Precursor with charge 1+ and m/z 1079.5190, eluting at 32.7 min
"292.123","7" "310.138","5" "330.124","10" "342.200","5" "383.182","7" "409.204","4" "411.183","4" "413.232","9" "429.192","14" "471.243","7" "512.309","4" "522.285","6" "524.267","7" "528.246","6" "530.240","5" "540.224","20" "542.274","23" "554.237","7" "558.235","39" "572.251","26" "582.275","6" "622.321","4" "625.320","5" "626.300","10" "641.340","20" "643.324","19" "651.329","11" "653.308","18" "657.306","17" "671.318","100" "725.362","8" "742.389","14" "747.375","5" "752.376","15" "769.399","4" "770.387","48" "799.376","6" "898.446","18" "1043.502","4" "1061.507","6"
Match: EEAVELVQY (confidence 0.99)
PTMs: none
Molecular formula: C48H74N10O18
Precursor mass error: -6.1 ppm
Matched intensity: 68%
Cleavages seen: 6 of 8
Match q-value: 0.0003
Species: Homo sapiens
Order not fixed by the main ion series: E1-A3
Peak labels:
m/z 671.318: b6
m/z 770.387: b7
m/z 558.235: b5
m/z 540.224: b5-H2O
m/z 643.324: a6
m/z 898.446: b8
m/z 653.308: b6-H2O
m/z 752.376: b7-H2O
m/z 429.192: b4
m/z 742.389: a7
m/z 651.329: y5
m/z 330.124: b3
m/z 413.232: int(AVEL)
m/z 292.123: y2-H2O
m/z 1061.507: prec-H2O
m/z 522.285: y4
m/z 530.240: a5
m/z 310.138: y2
m/z 342.200: int(VEL)
m/z 409.204: y3
m/z 411.183: b4-H2O

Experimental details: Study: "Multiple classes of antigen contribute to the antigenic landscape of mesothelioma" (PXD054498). Sampled organism(s): Homo sapiens. Experimental condition: material: pleural effusion cells; clinical group: epithelioid malignant pleural mesothelioma; extract: HLA class I peptides (W6/32 immunoprecipitation). Digestion protocol: none (no protease). Spectra from Bruker Daltonics timsTOF series.